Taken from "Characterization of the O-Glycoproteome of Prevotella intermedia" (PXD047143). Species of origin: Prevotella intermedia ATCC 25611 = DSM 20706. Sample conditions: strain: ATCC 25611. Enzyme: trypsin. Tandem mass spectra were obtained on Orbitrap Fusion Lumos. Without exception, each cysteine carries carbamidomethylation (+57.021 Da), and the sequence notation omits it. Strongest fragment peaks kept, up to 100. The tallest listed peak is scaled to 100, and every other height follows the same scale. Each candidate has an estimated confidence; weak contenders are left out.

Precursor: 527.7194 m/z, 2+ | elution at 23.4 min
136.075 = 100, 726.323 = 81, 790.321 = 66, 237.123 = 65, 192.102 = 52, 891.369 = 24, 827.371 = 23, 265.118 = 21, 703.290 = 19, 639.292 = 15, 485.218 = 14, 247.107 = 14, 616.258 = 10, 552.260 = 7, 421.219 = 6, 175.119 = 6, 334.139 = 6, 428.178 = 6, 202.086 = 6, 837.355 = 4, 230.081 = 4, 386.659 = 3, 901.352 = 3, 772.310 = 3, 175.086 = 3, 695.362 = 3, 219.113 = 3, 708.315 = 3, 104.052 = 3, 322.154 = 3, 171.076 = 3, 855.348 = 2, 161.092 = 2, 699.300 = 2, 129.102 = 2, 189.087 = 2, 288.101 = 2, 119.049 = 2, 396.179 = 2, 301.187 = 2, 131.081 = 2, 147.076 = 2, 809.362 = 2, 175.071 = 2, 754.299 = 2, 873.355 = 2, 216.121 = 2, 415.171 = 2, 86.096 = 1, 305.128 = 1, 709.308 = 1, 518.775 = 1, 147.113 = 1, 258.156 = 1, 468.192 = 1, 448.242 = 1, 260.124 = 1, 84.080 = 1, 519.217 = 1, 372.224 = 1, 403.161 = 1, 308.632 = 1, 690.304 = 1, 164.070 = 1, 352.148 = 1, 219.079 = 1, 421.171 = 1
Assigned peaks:
175.119: y1
322.154: y2
485.218: y3
616.258: y4
308.632: y4²⁺
703.290: y5
790.321: y6
891.369: y7
265.118: b2
352.148: b3
258.156: y2-CH4SO
305.128: y2-NH3
421.219: y3-CH4SO
468.192: y3-NH3
552.260: y4-CH4SO
639.292: y5-CH4SO
726.323: y6-CH4SO
772.310: y6-H2O
386.659: y6-H2O²⁺
827.371: y7-CH4SO
873.355: y7-H2O
247.107: b2-H2O
334.139: b3-H2O
421.171: b4-H2O
237.123: a2
147.076: int. SS-CO
161.092: int. TS-CO
171.076: int. TS-H2O
175.071: int. SS
189.087: int. TS
219.079: int. SM
104.052: imm(M)
136.075: imm(Y)
Candidates, best first:
#1 YTSSMYM[+15.9949]R [99%]
Mods: oxidation on M7
Chemical formula: C44H67N11O15S2
Error: -1.6 ppm
Matched intensity: 80%
Bond coverage: 7 of 7
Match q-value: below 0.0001
Observed mass: 1053.424 Da
Another precursor seems to contribute: SATVWHAPGK [z=2] - y1 147.113, b3 260.124, y3 301.187, y4 372.224, y6 695.362